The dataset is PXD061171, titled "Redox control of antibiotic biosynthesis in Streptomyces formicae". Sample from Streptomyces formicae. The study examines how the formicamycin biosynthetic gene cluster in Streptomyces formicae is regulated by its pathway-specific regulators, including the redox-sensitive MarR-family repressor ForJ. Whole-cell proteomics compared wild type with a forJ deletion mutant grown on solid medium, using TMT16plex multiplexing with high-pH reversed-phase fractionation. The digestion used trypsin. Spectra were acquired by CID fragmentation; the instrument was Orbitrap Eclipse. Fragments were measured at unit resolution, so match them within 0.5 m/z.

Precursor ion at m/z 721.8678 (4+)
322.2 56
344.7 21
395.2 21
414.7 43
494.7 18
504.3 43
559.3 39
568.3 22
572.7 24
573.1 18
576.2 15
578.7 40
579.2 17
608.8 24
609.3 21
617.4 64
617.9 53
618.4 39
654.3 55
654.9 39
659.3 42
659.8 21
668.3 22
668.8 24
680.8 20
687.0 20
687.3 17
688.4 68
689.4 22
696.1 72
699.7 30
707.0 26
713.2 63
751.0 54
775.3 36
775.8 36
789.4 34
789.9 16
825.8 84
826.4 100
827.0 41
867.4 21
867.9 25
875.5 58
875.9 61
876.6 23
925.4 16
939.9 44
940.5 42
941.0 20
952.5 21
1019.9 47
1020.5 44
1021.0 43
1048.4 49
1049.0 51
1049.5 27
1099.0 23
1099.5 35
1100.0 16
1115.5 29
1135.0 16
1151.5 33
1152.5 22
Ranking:
  (tmtpro)-AGALATGC(cam)EVTLERPEPDYLDFR - 0.99
Modified residues: a TMTpro tag on the N-terminus and carbamidomethylation on C8 | Monoisotopic mass: 2883.4397 Da | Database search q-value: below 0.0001 | Protein's organism: Streptomyces formicae | Measured neutral mass: 2883.442 Da
Peak identities: 322.2 y2; 925.4 y7; 1151.5 y9; 775.8 y12++; 826.4 y13++; 875.5 y14++; 939.9 y15++; 1019.9 y16++; 1049.0 y17++; 1099.5 y18++; 1135.0 y19++; 504.3 b3; 617.4 b4; 688.4 b5; 668.3 b11++; 789.9 b13++; 867.9 b14++; 659.3 b11-H2O++; 689.4 b5 isotope; 1152.5 y9 isotope